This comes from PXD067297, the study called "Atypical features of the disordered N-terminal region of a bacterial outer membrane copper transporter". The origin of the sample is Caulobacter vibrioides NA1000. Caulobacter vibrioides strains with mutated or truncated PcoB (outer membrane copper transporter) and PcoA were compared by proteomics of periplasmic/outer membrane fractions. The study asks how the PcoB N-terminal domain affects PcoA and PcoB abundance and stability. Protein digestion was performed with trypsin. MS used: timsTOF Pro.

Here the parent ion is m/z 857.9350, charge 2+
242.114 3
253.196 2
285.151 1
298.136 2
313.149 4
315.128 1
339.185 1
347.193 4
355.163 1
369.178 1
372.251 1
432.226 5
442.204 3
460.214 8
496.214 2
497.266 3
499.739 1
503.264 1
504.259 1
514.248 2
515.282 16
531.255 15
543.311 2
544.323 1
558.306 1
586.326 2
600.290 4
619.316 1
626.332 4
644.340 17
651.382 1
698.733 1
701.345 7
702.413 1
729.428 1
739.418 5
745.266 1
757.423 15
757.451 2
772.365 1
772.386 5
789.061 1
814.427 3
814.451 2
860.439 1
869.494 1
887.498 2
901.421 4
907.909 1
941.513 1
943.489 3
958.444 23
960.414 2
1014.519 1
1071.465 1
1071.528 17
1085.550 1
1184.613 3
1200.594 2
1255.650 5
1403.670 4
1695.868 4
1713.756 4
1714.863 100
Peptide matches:
#1 SPGAFAILGEAGEPAEAK | almost certain, 99%
Molecular formula: C76H119N19O26
Calculated mass: 1713.8574 Da
Precursor mass error: -1.1 ppm
Share of listed intensity explained: 84%
Source protein: Ribosomal-protein-S18-alanine acetyltransferase (CCNA_00056, A0A0H3C3N4)
Residues: 37-54
Order not fixed by the main ion series: P2-G3, P14-A15, E16-K18
Labelled peaks: [(347.193, "y3+"), (515.282, "y5+"), (701.345, "y7+"), (772.386, "y8+"), (901.421, "y9+"), (958.444, "y10+"), (1184.613, "y12+"), (1255.650, "y13+"), (814.427, "y17++"), (242.114, "b3+"), (313.149, "b4+"), (460.214, "b5+"), (531.255, "b6+"), (644.340, "b7+"), (757.423, "b8+"), (814.451, "b9+"), (943.489, "b10+"), (1014.519, "b11+"), (1071.528, "b12+"), (1200.594, "b13+"), (497.266, "y5-H2O+"), (619.316, "y13-H2O++"), (442.204, "b5-H2O+"), (626.332, "b7-H2O+"), (739.418, "b8-H2O+"), (432.226, "a5+"), (503.264, "a6+"), (729.428, "a8+"), (1714.863, "precursor+"), (315.128, "internal GEAG"), (355.163, "internal AGEP"), (369.178, "internal PAEA")]